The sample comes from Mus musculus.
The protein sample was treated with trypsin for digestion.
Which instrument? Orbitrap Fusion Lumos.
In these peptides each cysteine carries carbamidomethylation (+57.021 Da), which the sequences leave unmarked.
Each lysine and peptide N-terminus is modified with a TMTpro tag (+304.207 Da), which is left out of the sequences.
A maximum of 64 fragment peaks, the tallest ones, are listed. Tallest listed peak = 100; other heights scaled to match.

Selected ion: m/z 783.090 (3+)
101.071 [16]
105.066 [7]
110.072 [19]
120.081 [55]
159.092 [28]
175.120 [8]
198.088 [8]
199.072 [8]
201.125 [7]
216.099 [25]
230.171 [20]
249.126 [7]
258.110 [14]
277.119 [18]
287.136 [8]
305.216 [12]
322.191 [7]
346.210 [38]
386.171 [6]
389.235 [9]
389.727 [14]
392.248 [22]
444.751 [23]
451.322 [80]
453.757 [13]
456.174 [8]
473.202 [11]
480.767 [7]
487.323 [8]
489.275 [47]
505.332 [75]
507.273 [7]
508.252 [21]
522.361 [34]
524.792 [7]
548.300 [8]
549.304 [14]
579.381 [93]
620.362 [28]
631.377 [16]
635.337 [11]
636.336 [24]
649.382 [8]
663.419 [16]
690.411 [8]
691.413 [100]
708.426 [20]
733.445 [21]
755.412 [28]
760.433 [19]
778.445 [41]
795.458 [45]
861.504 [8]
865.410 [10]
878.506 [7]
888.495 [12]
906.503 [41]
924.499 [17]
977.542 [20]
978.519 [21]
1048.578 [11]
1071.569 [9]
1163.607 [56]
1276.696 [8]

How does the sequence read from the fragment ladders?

Charge 3+ and m/z 783.090 put the neutral mass of the precursor at 2346.248 Da.

The y-ion series, read from the C-terminus, with a start of 19.018 (water plus a proton):
y1 451.322: +432.304 = K(+304.21)
y2 522.361: +71.039 = A
y3 579.381: +57.020 = G
y4 708.426: +129.045 = E
y5 795.458: +87.032 = S
y6 924.499: +129.041 = E
y7 1071.569: +147.070 = F
From the last y ion up to MH+: 1275.69 = an unassigned stretch

b ladder from the N-terminus, baseline proton = 1.007:
b1 392.248: +391.241 = S with the terminal +304.21
b2 505.332: +113.084 = L/I
b3 691.413: +186.081 = W
b4 778.445: +87.032 = S
b5 906.503: +128.058 = Q
b6 977.542: +71.039 = A
b7 1048.578: +71.036 = A
b8 1163.607: +115.029 = D
b9 1276.696: +113.089 = L/I

So the match is SLWSQAADLFESEGAK, and its mass works out to 2346.235 Da. The steps do not tell L from I, so the letters chosen there are not shown by the ladders.

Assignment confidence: 0.99
Identified fragments:
b3: 691.413
y3: 579.381
y1: 451.322
b2: 505.332
b8: 1163.607
imm. F: 120.081
y5: 795.458
b4: 778.445
b5: 906.503
y2: 522.361
imm. W: 159.092
SQ internal: 216.099
b1: 392.248
y15++: 978.519
b6: 977.542
y4: 708.426
b4-H2O: 760.433
FE internal: 277.119
y6: 924.499
a3: 663.419
imm. Q: 101.071
AAD internal: 258.110
b5-H2O: 888.495
whole tag: 305.216
b7: 1048.578
y7: 1071.569
b9: 1276.696
SQA internal: 287.136
y4-H2O: 690.411
SQ-H2O internal: 198.088
b2-H2O: 487.323
FE-CO internal: 249.126
a5: 878.506
QAAD internal: 386.171